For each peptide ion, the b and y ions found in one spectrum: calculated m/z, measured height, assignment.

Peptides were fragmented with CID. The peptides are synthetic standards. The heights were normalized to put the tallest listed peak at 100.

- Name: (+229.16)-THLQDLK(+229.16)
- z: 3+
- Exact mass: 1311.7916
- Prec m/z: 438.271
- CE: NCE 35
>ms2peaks
- Masse 234.642, Int. 7 b(2)²⁺
- Masse 245.184, Int. 6 y(2)²⁺
- Masse 291.184, Int. 14 b(3)²⁺
- Masse 331.218, Int. 10 b(1)
- Masse 355.213, Int. 98 b(4)²⁺
- Masse 366.726, Int. 15 y(4)²⁺
- Masse 376.276, Int. 81 y(1)
- Masse 412.727, Int. 100 b(5)²⁺
- Masse 423.268, Int. 20 y(5)²⁺
- Masse 468.277, Int. 90 b(2)
- Masse 469.269, Int. 42 b(6)²⁺
- Masse 489.360, Int. 52 y(2)
- Masse 491.798, Int. 3 y(6)²⁺
- Masse 581.361, Int. 52 b(3)
- Masse 604.387, Int. 95 y(3)
- Masse 709.419, Int. 1 b(4)
- Masse 732.445, Int. 15 y(4)
- Masse 824.446, Int. 2 b(5)

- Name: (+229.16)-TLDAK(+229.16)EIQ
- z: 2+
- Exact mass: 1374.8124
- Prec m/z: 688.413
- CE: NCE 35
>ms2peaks
- Masse 331.218, Int. 6 b(1)
- Masse 444.302, Int. 6 b(2)
- Masse 494.316, Int. 8 b(5)²⁺
- Masse 523.308, Int. 2 y(7)²⁺
- Masse 558.837, Int. 65 b(6)²⁺
- Masse 559.329, Int. 94 b(3)
- Masse 615.379, Int. 100 b(7)²⁺
- Masse 630.366, Int. 4 b(4)
- Masse 746.461, Int. 5 y(4)
- Masse 817.498, Int. 54 y(5)
- Masse 932.525, Int. 9 y(6)
- Masse 987.624, Int. 2 b(5)
- Masse 1045.609, Int. 8 y(7)
- Masse 1116.667, Int. 2 b(6)
- Masse 1229.751, Int. 1 b(7)

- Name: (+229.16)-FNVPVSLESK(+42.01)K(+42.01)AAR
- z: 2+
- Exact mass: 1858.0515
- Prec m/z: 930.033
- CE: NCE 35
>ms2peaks
- Masse 317.193, Int. 2 y(3)
- Masse 377.239, Int. 29 b(1)
- Masse 487.299, Int. 2 y(4)
- Masse 491.282, Int. 97 b(2)
- Masse 590.350, Int. 89 b(3)
- Masse 657.404, Int. 4 y(5)
- Masse 687.403, Int. 5 b(4)
- Masse 741.917, Int. 1 y(13)²⁺
- Masse 744.436, Int. 30 y(6)
- Masse 786.471, Int. 19 b(5)
- Masse 873.479, Int. 18 y(7)
- Masse 986.563, Int. 11 y(8)
- Masse 1073.595, Int. 18 y(9)
- Masse 1115.630, Int. 14 b(8)
- Masse 1172.663, Int. 3 y(10)
- Masse 1202.662, Int. 3 b(9)
- Masse 1269.716, Int. 100 y(11)
- Masse 1368.785, Int. 9 y(12)
- Masse 1372.767, Int. 3 b(10)
- Masse 1482.828, Int. 9 y(13)
- Masse 1613.910, Int. 1 b(12)
- Masse 1684.947, Int. 2 b(13)

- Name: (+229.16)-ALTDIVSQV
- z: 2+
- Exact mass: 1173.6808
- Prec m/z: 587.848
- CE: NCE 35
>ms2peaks
- Masse 246.145, Int. 7 y(2)
- Masse 333.177, Int. 24 y(3)
- Masse 414.291, Int. 2 b(2)
- Masse 432.245, Int. 9 y(4)
- Masse 515.339, Int. 4 b(3)
- Masse 545.329, Int. 2 y(5)
- Masse 630.366, Int. 4 b(4)
- Masse 743.450, Int. 40 b(5)
- Masse 842.518, Int. 100 b(6)
- Masse 929.551, Int. 23 b(7)
- Masse 1057.609, Int. 1 b(8)

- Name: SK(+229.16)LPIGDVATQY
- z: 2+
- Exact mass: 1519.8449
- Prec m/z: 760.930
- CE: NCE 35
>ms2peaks
- Masse 310.140, Int. 7 y(2)
- Masse 411.187, Int. 8 y(3)
- Masse 445.297, Int. 11 b(2)
- Masse 482.225, Int. 6 y(4)
- Masse 520.321, Int. 6 b(8)²⁺
- Masse 555.840, Int. 16 b(9)²⁺
- Masse 558.381, Int. 40 b(3)
- Masse 581.293, Int. 4 y(5)
- Masse 606.363, Int. 15 b(10)²⁺
- Masse 655.434, Int. 1 b(4)
- Masse 670.393, Int. 100 b(11)²⁺
- Masse 696.320, Int. 2 y(6)
- Masse 717.414, Int. 3 y(11)²⁺
- Masse 753.341, Int. 8 y(7)
- Masse 768.518, Int. 10 b(5)
- Masse 825.540, Int. 2 b(6)
- Masse 940.567, Int. 7 b(7)
- Masse 963.478, Int. 29 y(9)
- Masse 1039.635, Int. 20 b(8)
- Masse 1076.562, Int. 7 y(10)
- Masse 1110.672, Int. 23 b(9)
- Masse 1211.720, Int. 18 b(10)

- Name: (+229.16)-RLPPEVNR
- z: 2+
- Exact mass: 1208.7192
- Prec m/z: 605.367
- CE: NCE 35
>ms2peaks
- Masse 175.119, Int. 8 y(1)
- Masse 259.140, Int. 4 y(4)²⁺
- Masse 289.162, Int. 8 y(2)
- Masse 307.666, Int. 2 y(5)²⁺
- Masse 347.234, Int. 6 b(4)²⁺
- Masse 386.271, Int. 73 b(1)
- Masse 388.230, Int. 78 y(3)
- Masse 411.755, Int. 18 b(5)²⁺
- Masse 412.735, Int. 12 y(7)²⁺
- Masse 461.290, Int. 14 b(6)²⁺
- Masse 499.355, Int. 45 b(2)
- Masse 517.273, Int. 14 y(4)
- Masse 518.311, Int. 39 b(7)²⁺
- Masse 614.326, Int. 16 y(5)
- Masse 693.461, Int. 12 b(4)
- Masse 711.378, Int. 94 y(6)
- Masse 822.503, Int. 80 b(5)
- Masse 824.462, Int. 100 y(7)
- Masse 921.572, Int. 8 b(6)
- Masse 1035.615, Int. 29 b(7)

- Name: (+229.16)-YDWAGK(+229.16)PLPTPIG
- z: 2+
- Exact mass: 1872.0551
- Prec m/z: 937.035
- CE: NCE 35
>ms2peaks
- Masse 286.176, Int. 5 y(3)
- Masse 393.234, Int. 4 b(1)
- Masse 484.277, Int. 7 y(5)
- Masse 508.260, Int. 33 b(2)
- Masse 590.369, Int. 21 y(10)²⁺
- Masse 597.361, Int. 2 y(6)
- Masse 638.858, Int. 5 b(7)²⁺
- Masse 683.408, Int. 2 y(11)²⁺
- Masse 694.413, Int. 21 y(7)
- Masse 695.400, Int. 75 b(8)²⁺
- Masse 743.927, Int. 3 b(9)²⁺
- Masse 765.377, Int. 12 b(4)
- Masse 794.450, Int. 100 b(10)²⁺
- Masse 822.398, Int. 8 b(5)
- Masse 842.977, Int. 6 b(11)²⁺
- Masse 899.519, Int. 63 b(12)²⁺
- Masse 1051.671, Int. 3 y(8)
- Masse 1108.693, Int. 8 y(9)
- Masse 1179.730, Int. 37 y(10)
- Masse 1276.709, Int. 2 b(7)
- Masse 1365.809, Int. 15 y(11)
- Masse 1389.793, Int. 21 b(8)
- Masse 1480.836, Int. 3 y(12)
- Masse 1587.894, Int. 4 b(10)

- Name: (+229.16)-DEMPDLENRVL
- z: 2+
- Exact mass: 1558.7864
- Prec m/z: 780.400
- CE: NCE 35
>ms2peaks
- Masse 345.197, Int. 29 b(1)
- Masse 387.271, Int. 1 y(3)
- Masse 474.240, Int. 24 b(2)
- Masse 501.314, Int. 25 y(4)
- Masse 543.784, Int. 11 y(9)²⁺
- Masse 605.280, Int. 33 b(3)
- Masse 608.306, Int. 2 y(10)²⁺
- Masse 630.357, Int. 14 y(5)
- Masse 665.319, Int. 49 b(9)²⁺
- Masse 702.333, Int. 6 b(4)
- Masse 714.853, Int. 100 b(10)²⁺
- Masse 743.441, Int. 91 y(6)
- Masse 817.360, Int. 70 b(5)
- Masse 858.468, Int. 4 y(7)
- Masse 930.444, Int. 11 b(6)
- Masse 955.521, Int. 22 y(8)
- Masse 1059.487, Int. 27 b(7)
- Masse 1086.561, Int. 9 y(9)
- Masse 1173.530, Int. 3 b(8)
- Masse 1215.604, Int. 21 y(10)
- Masse 1329.631, Int. 3 b(9)

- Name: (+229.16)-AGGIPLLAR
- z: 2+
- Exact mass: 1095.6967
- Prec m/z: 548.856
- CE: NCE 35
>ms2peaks
- Masse 175.119, Int. 19 y(1)
- Masse 246.156, Int. 4 y(2)
- Masse 301.207, Int. 16 b(1)
- Masse 358.229, Int. 6 b(2)
- Masse 359.240, Int. 5 y(3)
- Masse 370.245, Int. 5 y(7)²⁺
- Masse 415.250, Int. 26 b(3)
- Masse 472.324, Int. 2 y(4)
- Masse 528.334, Int. 100 b(4)
- Masse 569.377, Int. 35 y(5)
- Masse 625.387, Int. 5 b(5)
- Masse 682.461, Int. 5 y(6)
- Masse 738.471, Int. 71 b(6)
- Masse 739.482, Int. 31 y(7)
- Masse 796.504, Int. 41 y(8)
- Masse 851.555, Int. 36 b(7)
- Masse 922.592, Int. 32 b(8)